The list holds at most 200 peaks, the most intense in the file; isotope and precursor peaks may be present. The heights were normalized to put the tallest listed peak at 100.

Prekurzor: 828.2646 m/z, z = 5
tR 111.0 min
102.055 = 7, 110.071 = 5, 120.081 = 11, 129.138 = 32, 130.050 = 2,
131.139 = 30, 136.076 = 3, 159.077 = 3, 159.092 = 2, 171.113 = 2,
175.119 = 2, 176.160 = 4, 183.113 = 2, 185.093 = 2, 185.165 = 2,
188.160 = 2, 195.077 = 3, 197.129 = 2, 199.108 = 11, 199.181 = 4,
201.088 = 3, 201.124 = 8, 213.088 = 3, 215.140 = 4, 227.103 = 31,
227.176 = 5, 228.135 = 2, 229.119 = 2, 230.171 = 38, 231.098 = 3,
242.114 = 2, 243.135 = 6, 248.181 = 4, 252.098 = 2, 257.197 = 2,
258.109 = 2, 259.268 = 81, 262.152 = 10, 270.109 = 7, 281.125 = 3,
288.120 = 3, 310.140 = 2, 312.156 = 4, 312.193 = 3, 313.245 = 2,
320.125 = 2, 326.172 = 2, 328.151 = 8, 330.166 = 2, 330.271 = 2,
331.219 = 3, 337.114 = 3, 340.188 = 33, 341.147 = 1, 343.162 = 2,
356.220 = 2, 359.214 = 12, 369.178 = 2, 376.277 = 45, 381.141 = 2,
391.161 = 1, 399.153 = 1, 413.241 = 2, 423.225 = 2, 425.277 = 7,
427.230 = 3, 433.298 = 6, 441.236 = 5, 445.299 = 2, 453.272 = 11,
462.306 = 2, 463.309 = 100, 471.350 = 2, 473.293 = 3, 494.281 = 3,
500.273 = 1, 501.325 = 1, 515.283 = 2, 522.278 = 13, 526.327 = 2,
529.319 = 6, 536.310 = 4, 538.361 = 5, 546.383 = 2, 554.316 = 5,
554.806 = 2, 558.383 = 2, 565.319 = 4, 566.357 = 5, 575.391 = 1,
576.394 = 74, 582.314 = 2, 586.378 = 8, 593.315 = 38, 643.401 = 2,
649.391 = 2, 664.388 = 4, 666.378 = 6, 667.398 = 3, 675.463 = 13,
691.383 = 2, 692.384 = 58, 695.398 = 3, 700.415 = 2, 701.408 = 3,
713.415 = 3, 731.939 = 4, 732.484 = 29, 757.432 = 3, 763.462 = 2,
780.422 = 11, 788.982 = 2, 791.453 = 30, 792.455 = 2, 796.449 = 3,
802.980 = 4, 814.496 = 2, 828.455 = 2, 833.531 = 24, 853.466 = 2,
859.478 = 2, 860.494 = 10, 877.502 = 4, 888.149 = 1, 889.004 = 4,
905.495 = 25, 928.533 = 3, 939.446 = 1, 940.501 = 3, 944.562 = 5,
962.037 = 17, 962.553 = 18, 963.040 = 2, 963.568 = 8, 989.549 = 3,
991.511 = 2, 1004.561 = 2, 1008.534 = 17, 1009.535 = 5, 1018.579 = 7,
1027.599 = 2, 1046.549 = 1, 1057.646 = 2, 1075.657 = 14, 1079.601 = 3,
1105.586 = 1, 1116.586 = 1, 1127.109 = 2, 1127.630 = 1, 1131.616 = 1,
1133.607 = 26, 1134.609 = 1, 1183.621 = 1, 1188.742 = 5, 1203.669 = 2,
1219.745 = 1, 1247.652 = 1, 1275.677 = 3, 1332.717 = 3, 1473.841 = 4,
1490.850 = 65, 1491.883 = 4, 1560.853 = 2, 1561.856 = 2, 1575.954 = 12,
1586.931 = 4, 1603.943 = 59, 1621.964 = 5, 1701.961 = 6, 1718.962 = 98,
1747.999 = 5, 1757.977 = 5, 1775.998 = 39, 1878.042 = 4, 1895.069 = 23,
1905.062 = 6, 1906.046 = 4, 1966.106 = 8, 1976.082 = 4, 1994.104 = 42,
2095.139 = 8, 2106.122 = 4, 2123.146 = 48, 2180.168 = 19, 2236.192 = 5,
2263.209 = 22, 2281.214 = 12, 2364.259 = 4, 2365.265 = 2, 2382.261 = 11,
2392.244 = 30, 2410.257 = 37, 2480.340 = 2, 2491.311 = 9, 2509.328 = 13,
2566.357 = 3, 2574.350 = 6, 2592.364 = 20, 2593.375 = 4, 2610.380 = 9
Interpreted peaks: y1 +K[TMT6plex] 376.277, y2 +S 463.309, y3 +I 576.394, y4 +V 675.463, y5 +G 732.484, y6 +T 833.531, y8 +LE 1075.657, y9 +L 1188.742, b1 +[TMT6plex]-E 359.214, b2 +Y 522.278, b3 +A 593.315, b4 +V 692.384, b5 +V 791.453, b6 +N 905.495, b7 +L 1018.579, b8 +D 1133.607, b10 +K[TMT6plex]L 1603.943, b11 +N[Deamidated] 1718.962, b12 +G 1775.998, b13 2+ +F 962.037, b14 +A 1994.104, b15 +E 2123.146, b16 +G 2180.168, b17 +T 2281.214, b18 +E 2410.257, b19 +V 2509.328, b20 +T 2610.380, y2-H2O 445.299, y3-H2O 558.383, y7-H2O 944.562, y8-H2O 1057.646, b8-NH3 1116.586, b9-NH3 1473.841, b10-NH3 1586.931, b11-NH3 1701.961, b12-H2O 1757.977, b13-H2O 1905.062, b14-H2O 1976.082, b15-NH3 2106.122, b17-H2O 2263.209, b18-H2O 2392.244, b19-H2O 2491.311, b20-H2O 2592.364, a1 331.219, a2 494.281, a3 565.319, a4 664.388, a6 877.502, a10 1575.954, a12 1747.999, a14 1966.106, a15 2095.139, a18 2382.261, int. GT 159.077, int. AV 171.113, int. VT-H2O 183.113, int. TP 199.108, int. LL-CO 199.181, int. AE 201.088, int. VT 201.124, int. TE-H2O 213.088, int. EL-CO 215.140, int. PE 227.103, int. LL 227.176, int. NL 228.135, int. LD 229.119, int. TE 231.098, int. EL 243.135, int. AEG 258.109, int. EGT-H2O 270.109, int. EGT 288.120, int. TPE-H2O 310.140, int. TEV-H2O 312.156, int. N[Deamidated]GF 320.125, int. TPE 328.151, int. TEV 330.166, int. PEL 340.188, int. NLD 343.162, int. ELL 356.220, int. N[Deamidated]GFA 391.161, int. TPEL 441.236, int. PELL 453.272, int. K[TMT6plex]L 471.350, int. DK[TMT6plex] 473.293, int. PELLL 566.357, int. LDK[TMT6plex] 586.378, int. K[TMT6plex]LN[Deamidated]G 643.401, int. PELLLE 695.398, int. DK[TMT6plex]LN[Deamidated] 701.408, imm. E 102.055, imm. F 120.081, imm. Y 136.076, cleaved tag 230.171, reporter 129.138, reporter 131.139, b5 M+1 792.455, b8 M+1 1134.609, b20-H2O M+1 2593.375
Possible sequences: {"[TMT6plex]-EYAVVNLDK[TMT6plex]LN[Deamidated]GFAEGTEVTPELLLETGVISK[TMT6plex]": "90%"}
Modified residues: a TMT 6/10/11-plex tag on the N-terminus, a TMT 6/10/11-plex tag on K9, deamidation on N11 and a TMT 6/10/11-plex tag on K32
Mass error: +2.7 ppm
Matched intensity: 74%
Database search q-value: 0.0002
Protein: Large ribosomal subunit protein uL15 (rplO, P19946)
Neutral mass: 4136.287 Da

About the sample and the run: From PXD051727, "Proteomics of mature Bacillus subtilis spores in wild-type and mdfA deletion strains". Sample source (organism): Bacillus subtilis PY79. Sample details: strain: PY79; material: mature spores; extract: high pH reversed-phase peptide fraction; fraction: 5. Proteins were subjected to digestion with trypsin. Instrument used: Orbitrap Fusion.